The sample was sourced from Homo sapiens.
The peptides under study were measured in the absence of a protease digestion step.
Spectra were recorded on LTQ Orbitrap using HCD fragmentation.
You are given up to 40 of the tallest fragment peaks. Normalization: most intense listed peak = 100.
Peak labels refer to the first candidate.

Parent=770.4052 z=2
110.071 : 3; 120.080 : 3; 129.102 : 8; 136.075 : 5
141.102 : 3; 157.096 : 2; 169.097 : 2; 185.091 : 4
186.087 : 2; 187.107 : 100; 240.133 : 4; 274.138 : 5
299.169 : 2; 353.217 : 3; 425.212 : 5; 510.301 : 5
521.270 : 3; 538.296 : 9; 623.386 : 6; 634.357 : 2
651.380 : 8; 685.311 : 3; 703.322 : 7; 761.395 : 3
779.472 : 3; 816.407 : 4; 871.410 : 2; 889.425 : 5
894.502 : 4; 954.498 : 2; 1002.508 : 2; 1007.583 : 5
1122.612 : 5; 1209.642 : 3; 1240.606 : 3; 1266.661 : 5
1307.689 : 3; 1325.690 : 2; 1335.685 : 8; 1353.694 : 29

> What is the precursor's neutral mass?
In daltons, 1538.796, from (m/z − 1.00728) × 2.

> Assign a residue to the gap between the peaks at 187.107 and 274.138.
The match is serine (S): gap 87.031, residue mass 87.032.

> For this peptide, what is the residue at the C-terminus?
A = alanine.

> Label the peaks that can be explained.
187.107: y2 +PA | 274.138: y3 +S | 889.425: y9 | 1002.508: y10 +I | 240.133: b2 +(pyro)-QK | 425.212: b4 +GQ | 538.296: b5 +I | 651.380: b6 +I | 779.472: b7 +K | 894.502: b8 +D | 1007.583: b9 +I | 1122.612: b10 +D | 1209.642: b11 +S | 1266.661: b12 +G | 1353.694: b13 +S | 169.097: y2-H2O | 871.410: y9-H2O | 521.270: b5-NH3 | 634.357: b6-NH3 | 1335.685: b13-H2O | 510.301: a5 | 623.386: a6 | 761.395: prec-H2O(2+) | 157.096: SP-CO internal | 185.091: SP internal | 186.087: GQ internal | 299.169: GQI internal

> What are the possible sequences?
(pyro)-QKGQIIKDIDSGSPA
Match probability: 0.99
Lower-ranked matches: n/a

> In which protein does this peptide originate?
Na(+)/H(+) exchange regulatory cofactor NHE-RF3 (PDZK1, Q5T2W1), residues 263 to 277.